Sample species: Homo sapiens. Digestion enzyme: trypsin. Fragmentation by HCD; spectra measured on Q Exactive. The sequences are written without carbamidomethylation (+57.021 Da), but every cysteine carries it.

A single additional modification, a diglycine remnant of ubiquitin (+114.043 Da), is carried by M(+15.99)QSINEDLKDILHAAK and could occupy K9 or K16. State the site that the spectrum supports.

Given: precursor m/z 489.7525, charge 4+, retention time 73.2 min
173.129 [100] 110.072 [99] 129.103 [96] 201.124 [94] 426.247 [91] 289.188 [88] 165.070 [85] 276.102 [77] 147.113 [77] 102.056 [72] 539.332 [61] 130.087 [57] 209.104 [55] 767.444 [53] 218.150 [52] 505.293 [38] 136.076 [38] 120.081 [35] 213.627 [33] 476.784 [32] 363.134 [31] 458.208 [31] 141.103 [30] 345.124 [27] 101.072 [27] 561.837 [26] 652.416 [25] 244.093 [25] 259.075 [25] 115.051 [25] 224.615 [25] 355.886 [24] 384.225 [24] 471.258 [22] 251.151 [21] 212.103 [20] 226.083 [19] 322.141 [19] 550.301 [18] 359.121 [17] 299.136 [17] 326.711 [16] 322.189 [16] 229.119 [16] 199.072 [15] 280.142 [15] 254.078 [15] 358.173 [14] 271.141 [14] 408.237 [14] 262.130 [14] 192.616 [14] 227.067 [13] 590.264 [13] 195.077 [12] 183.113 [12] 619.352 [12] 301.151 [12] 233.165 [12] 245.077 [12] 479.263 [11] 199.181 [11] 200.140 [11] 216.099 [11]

The modification resides on K9; written in full, M(+15.99)QSINEDLK(+114.04)DILHAAK. Take y1 at 147.113, y3 at 289.188 and y4 at 426.247: this evidence fits K9 and not K16.

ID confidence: very high
Peak assignments: {"imm H": 110.072, "y1-H2O": 129.103, "y2-NH3": 201.124, "y4": 426.247, "y3": 289.188, "b2": 276.102, "y1": 147.113, "imm E": 102.056, "y5": 539.332, "y1-NH3": 130.087, "internal HA": 209.104, "y7": 767.444, "y2": 218.150, "y8++": 505.293, "y4++": 213.627, "b3": 363.134, "b4-H2O": 458.208, "b3-H2O": 345.124, "imm Q": 101.072, "y9++": 561.837, "y6": 652.416, "internal NE": 244.093, "b2-NH3": 259.075, "y7++": 384.225, "internal DLK(+114.04)": 471.258, "internal LH": 251.151, "b2-CH4SO": 212.103, "internal NE-H2O": 226.083, "internal NED": 359.121, "b3-CH4SO": 299.136, "y6++": 326.711, "internal LHA": 322.189, "internal DL": 229.119, "internal HAA": 280.142, "internal K(+114.04)D": 358.173, "y4-H2O": 408.237, "internal ED-H2O": 227.067, "b5": 590.264, "y10++": 619.352, "internal ED": 245.077, "internal DILH": 479.263, "y2-H2O": 200.140, "internal QS": 216.099}